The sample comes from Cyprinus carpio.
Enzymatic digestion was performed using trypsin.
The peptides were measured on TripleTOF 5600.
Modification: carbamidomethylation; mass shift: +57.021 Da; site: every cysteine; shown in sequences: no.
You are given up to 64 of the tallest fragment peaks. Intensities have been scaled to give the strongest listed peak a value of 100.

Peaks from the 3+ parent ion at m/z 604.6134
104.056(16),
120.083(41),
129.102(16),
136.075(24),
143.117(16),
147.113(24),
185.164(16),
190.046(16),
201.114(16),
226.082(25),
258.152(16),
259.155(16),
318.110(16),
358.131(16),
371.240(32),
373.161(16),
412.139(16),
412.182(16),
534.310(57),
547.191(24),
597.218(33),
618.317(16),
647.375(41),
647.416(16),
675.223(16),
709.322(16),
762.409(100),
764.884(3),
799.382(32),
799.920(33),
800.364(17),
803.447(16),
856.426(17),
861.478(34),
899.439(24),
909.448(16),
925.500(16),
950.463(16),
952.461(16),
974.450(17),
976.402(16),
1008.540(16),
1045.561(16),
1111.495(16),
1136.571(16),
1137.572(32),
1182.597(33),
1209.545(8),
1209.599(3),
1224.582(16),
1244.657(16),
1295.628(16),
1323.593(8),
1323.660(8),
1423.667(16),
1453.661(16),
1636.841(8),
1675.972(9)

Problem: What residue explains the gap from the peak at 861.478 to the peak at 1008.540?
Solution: They sit 147.062 apart, and that matches phenylalanine (F) (residue mass 147.068).

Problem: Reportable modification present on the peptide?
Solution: Yes, specifically acetylation on the N-terminus and oxidation on M1.

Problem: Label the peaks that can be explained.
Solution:
| m/z | ion |
|---|---|
| 371.240 | y3 +VPR |
| 534.310 | y4 +Y |
| 647.375 | y5 +L |
| 762.409 | y6 +D |
| 861.478 | y7 +V |
| 1008.540 | y8 +F |
| 1137.572 | y9 +E |
| 318.110 | b2 +[+42.0106]-M[+15.9949]Q |
| 547.191 | b4 +ND |
| 675.223 | b6 +AG |
| 358.131 | QND internal |
| 104.056 | Imm-M |
| 120.083 | Imm-F |
| 136.075 | Imm-Y |

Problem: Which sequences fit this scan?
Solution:
1. [+42.0106]-M[+15.9949]QNDAGEFVDLYVPR	99%

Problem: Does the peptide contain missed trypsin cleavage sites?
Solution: None.